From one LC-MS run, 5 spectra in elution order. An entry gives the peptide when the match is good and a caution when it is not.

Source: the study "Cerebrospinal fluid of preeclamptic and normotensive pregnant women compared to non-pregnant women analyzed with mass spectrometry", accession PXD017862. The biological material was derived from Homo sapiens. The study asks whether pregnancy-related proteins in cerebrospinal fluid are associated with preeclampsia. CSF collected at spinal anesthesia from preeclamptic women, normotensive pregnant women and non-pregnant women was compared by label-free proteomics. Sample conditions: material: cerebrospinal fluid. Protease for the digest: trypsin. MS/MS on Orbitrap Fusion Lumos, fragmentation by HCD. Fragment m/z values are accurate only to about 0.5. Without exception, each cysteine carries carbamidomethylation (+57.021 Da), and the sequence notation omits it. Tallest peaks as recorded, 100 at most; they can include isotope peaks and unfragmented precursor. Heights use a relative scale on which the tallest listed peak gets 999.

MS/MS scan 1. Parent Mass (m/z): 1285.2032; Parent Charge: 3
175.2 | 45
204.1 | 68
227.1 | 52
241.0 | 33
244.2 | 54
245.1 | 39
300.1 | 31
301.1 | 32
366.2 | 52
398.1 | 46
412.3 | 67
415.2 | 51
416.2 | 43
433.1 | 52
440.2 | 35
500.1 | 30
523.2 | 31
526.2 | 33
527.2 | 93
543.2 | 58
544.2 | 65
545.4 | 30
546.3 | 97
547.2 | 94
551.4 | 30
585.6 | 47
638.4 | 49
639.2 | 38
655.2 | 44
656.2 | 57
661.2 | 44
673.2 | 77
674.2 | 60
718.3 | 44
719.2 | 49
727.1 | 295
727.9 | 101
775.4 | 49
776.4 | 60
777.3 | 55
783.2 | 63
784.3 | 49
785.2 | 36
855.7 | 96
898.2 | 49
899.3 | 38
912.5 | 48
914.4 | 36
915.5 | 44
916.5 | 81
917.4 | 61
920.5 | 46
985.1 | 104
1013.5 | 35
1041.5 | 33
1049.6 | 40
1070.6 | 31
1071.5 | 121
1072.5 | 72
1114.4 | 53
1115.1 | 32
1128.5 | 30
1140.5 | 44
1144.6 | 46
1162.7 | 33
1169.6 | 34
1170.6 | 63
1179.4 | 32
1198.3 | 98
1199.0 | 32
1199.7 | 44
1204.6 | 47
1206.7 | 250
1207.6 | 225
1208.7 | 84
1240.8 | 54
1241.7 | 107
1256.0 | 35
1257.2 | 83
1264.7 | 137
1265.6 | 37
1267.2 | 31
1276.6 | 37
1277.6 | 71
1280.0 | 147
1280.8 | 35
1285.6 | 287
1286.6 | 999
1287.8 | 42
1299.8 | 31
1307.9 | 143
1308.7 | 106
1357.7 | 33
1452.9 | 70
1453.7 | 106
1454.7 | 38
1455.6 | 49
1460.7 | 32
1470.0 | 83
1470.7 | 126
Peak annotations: 175.2 is y1, 546.3 is y4, 661.2 is y5, 776.4 is y6, 1071.5 is y9, 1170.6 is y10, 1453.7 is y13, 920.5 is y16(2+), 985.1 is y17(2+), 1049.6 is y18(2+), 1114.4 is y19(2+), 1307.9 is y23(2+), 1470.0 is y26(2+), 244.2 is b2, 301.1 is b3, 544.2 is b5, 673.2 is b6, 916.5 is b8, 1013.5 is b9, 398.1 is b4-H2O, 526.2 is b5-H2O, 527.2 is b5-NH3, 655.2 is b6-H2O, 1198.3 is y21-H2O(2+) or y32-H2O(3+), 545.4 is b5 iso1, 1454.7 is y13 iso1
Suggested sequence: DQGN[Deamidated]QEQDPNISNGEEEEEKEPGEVGTHN[Deamidated]DNQER - doubtful, 35%; alternatively DQGNQ[Deamidated]EQDPNISNGEEEEEKEPGEVGTHN[Deamidated]DNQER - doubtful, 30%; alternatively DQGNQ[Deamidated]EQDPNISNGEEEEEKEPGEVGTHNDNQ[Deamidated]ER - doubtful, 10%; alternatively DQGN[Deamidated]QEQDPNISNGEEEEEKEPGEVGTHNDNQ[Deamidated]ER - doubtful, 10%; alternatively something else - doubtful, 15%
The peaks do not settle the modification site.
Protein's organism: Homo sapiens
Measured neutral mass: 3852.588 Da

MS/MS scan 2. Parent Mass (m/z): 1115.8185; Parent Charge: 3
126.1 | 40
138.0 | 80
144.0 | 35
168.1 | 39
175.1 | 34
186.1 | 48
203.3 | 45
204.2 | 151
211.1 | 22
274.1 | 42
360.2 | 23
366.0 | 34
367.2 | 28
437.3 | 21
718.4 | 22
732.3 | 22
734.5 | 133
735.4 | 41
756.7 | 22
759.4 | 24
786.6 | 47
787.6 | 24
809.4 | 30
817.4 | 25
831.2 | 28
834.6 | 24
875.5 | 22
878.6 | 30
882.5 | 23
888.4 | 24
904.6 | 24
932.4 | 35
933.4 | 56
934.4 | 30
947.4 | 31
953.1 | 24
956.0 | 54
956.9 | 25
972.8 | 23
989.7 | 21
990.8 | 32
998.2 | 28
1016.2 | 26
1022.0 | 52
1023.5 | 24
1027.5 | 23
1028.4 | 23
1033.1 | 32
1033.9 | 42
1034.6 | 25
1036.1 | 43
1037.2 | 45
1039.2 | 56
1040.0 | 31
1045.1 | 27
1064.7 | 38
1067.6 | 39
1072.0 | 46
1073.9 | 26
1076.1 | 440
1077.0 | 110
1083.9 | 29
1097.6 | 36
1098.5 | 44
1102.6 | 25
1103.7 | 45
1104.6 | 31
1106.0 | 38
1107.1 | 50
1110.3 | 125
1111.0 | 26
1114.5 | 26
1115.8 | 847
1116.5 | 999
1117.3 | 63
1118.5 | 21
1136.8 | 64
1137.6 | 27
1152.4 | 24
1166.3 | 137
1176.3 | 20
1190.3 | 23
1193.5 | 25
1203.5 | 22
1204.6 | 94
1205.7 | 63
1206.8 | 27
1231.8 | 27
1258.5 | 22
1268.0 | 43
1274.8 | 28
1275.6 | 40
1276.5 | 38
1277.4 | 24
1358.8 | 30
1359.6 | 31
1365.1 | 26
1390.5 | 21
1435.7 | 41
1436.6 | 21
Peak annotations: 175.1 is y1, 274.1 is y4(2+), 732.3 is y6, 932.4 is y8, 1102.6 is y10, 1203.5 is y11, 1274.8 is y12, 786.6 is y14(2+), 1136.8 is y20(2+), 1365.1 is y23(2+), 1039.2 is y26(3+), 956.0 is b15(2+), 1036.1 is b16(2+), 933.4 is b24(3+), 203.3 is a2
Suggested sequence: MVQEQCCHSQ[Deamidated]LEELHCATGISLANEQDR with an M+1 precursor - tentative, 45%; alternatively MVQEQ[Deamidated]CCHSQLEELHCATGISLANEQDR with an M+1 precursor - doubtful, 20%; alternatively MVQEQ[Deamidated]CCHSQLEELHCATGISLANEQ[Deamidated]DR - doubtful, 5%; alternatively something else - doubtful, 30%
Measured neutral mass: 3344.434 Da (M+1 peak)

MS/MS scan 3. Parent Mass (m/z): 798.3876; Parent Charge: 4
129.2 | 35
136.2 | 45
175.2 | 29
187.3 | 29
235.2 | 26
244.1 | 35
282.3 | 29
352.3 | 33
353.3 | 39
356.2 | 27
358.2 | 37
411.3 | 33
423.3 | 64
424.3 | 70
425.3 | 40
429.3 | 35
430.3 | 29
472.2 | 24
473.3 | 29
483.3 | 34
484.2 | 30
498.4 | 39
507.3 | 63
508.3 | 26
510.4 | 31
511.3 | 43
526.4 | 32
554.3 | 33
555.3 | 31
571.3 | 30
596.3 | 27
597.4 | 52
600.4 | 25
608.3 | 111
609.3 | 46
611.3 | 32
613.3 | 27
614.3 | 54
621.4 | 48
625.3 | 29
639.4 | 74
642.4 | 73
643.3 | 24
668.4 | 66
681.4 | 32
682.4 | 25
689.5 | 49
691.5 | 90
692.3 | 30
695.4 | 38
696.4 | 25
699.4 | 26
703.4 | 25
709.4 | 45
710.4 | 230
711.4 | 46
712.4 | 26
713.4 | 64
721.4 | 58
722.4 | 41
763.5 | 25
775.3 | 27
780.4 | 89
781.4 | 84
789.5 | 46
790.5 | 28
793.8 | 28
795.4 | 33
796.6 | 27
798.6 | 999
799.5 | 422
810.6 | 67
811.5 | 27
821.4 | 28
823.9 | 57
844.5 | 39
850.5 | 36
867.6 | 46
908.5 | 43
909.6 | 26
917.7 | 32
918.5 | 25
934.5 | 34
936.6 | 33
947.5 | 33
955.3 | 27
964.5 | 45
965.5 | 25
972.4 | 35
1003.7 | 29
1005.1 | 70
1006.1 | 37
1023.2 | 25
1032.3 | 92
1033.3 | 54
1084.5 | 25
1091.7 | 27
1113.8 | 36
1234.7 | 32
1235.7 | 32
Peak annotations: 175.2 is y1, 507.3 is y4, 608.3 is y5, 721.4 is y6, 964.5 is y8, 844.5 is b7, 972.4 is b8, 689.5 is b12(2+), 810.6 is b14(2+), 917.7 is b16(2+), 1032.3 is b19(2+), 1113.8 is b20(2+), 703.4 is y6-H2O, 129.2 is a1, 793.8 is precursor-H2O(4+), 136.2 is Imm-Y, 508.3 is y4 iso1, 609.3 is y5 iso1, 965.5 is y8 iso1
Suggested sequence: RPSCDIDKPPPNIELTGN[Deamidated]GYNELTGQFR with an M+1 precursor - leaning, 75%; alternatively RPSCDIDKPPPNIELTGN[Deamidated]GYN[Deamidated]ELTGQFR - doubtful, 5%; alternatively something else - doubtful, 20%
Deamidation and a 13C precursor both add about 1 Da.
Measured neutral mass: 3189.521 Da (M+1 peak)

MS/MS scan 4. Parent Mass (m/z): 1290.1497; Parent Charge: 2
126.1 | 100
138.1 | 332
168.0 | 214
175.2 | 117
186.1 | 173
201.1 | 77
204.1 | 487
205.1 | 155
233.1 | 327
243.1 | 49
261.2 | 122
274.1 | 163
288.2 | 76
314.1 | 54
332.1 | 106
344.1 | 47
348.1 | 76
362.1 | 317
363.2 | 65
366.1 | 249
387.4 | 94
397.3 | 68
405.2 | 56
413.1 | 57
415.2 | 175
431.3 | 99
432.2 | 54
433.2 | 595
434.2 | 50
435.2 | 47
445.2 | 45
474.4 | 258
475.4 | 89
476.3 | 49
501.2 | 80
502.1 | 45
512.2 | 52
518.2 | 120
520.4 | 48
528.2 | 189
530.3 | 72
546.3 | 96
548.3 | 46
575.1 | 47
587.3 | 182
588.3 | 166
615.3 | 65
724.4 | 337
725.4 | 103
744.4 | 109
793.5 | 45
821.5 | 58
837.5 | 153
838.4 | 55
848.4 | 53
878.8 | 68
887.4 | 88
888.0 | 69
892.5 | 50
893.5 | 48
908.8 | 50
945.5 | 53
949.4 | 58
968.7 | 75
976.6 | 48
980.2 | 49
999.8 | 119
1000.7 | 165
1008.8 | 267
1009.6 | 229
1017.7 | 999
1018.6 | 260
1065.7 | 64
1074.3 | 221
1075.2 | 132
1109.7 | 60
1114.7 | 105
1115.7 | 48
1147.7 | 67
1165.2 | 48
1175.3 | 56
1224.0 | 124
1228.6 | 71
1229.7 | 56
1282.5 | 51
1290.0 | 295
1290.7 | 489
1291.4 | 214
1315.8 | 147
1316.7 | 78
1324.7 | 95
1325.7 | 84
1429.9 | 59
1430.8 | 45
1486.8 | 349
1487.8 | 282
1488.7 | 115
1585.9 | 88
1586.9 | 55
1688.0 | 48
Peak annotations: 175.2 is y1, 288.2 is y2, 387.4 is y3, 474.4 is y4, 587.3 is y5, 724.4 is y6, 837.5 is y7, 1000.7 is y8, 1114.7 is y9, 1228.6 is y10, 1315.8 is y11, 1429.9 is y12, 1486.8 is y13, 1585.9 is y14, 793.5 is y14(2+), 887.4 is y16(2+), 1017.7 is y18(2+), 1074.3 is y19(2+), 1109.7 is y20(2+), 233.1 is b2, 362.1 is b3, 433.2 is b4, 546.3 is b5, 344.1 is b3-H2O, 415.2 is b4-H2O, 528.2 is b5-H2O, 976.6 is b9-H2O, 405.2 is a4, 518.2 is a5, 615.3 is a6, 363.2 is b3 iso1, 434.2 is b4 iso1, 475.4 is y4 iso1, 725.4 is y6 iso1, 838.4 is y7 iso1, 1115.7 is y9 iso1, 1229.7 is y10 iso1, 1316.7 is y11 iso1, 1430.8 is y12 iso1, 1487.8 is y13 iso1, 1586.9 is y14 iso1
Suggested sequence: TMQ[Deamidated]ALPYSTVGNSNNYLHLSVLR - confident, 98%
Molecular formula: C113H179N31O36S
Calculated monoisotopic mass: 2578.2850 Da
Precursor error: -0.0 ppm
Protein's organism: Homo sapiens
Measured neutral mass: 2578.285 Da
Residues the ladder does not order: T1-M2, P6-Y7, S8-T9

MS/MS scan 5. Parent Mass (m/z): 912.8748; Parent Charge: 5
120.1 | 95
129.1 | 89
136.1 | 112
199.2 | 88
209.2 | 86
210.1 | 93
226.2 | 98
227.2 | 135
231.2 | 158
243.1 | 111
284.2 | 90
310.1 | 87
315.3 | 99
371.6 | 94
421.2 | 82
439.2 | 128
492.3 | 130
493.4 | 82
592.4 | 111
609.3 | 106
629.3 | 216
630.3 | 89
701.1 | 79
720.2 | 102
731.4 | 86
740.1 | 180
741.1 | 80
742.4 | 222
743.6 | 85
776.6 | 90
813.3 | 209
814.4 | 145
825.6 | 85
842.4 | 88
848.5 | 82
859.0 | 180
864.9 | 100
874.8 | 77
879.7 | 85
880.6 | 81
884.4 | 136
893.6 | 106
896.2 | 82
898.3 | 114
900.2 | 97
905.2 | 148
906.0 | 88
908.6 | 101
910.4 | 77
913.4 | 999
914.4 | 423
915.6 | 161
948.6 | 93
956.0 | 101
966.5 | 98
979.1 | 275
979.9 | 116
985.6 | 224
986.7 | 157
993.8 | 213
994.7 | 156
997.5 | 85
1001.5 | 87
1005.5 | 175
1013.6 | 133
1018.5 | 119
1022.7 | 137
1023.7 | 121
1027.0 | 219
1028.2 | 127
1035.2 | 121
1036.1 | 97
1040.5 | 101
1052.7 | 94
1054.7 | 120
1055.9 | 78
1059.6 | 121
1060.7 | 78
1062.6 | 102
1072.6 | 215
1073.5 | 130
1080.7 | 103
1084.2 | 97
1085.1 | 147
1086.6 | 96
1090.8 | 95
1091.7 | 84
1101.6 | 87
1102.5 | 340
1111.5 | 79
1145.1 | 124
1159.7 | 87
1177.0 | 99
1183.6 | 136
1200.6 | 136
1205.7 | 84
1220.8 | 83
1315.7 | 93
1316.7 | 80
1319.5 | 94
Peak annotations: 492.3 is y4, 629.3 is y5, 315.3 is y5(2+), 742.4 is y6, 813.3 is y7, 985.6 is y9, 1072.6 is y10, 1200.6 is y11, 1315.7 is y12, 1319.5 is y23(2+), 956.0 is y25(3+), 993.8 is y26(3+), 227.2 is b2, 848.5 is b15(2+), 310.1 is b3-H2O, 997.5 is b9-H2O, 1111.5 is b10-H2O, 120.1 is Imm-F, 136.1 is Imm-Y, 630.3 is y5 iso1, 743.6 is y6 iso1, 986.7 is y9 iso1, 1073.5 is y10 iso1, 1316.7 is y12 iso1
Suggested sequence: EPTESTQQ[Deamidated]LNKPEVLEVTLNRPFLFAVYDQSATALHFLGR - doubtful, 30%; alternatively EPTESTQ[Deamidated]QLNKPEVLEVTLNRPFLFAVYDQSATALHFLGR - doubtful, 30%; alternatively EPTESTQQLN[Deamidated]KPEVLEVTLNRPFLFAVYDQSATALHFLGR - doubtful, 10%; alternatively EPTESTQQLNKPEVLEVTLN[Deamidated]RPFLFAVYDQSATALHFLGR - doubtful, 10%; alternatively something else - doubtful, 20%
The peaks do not settle the modification site.
Measured neutral mass: 4559.338 Da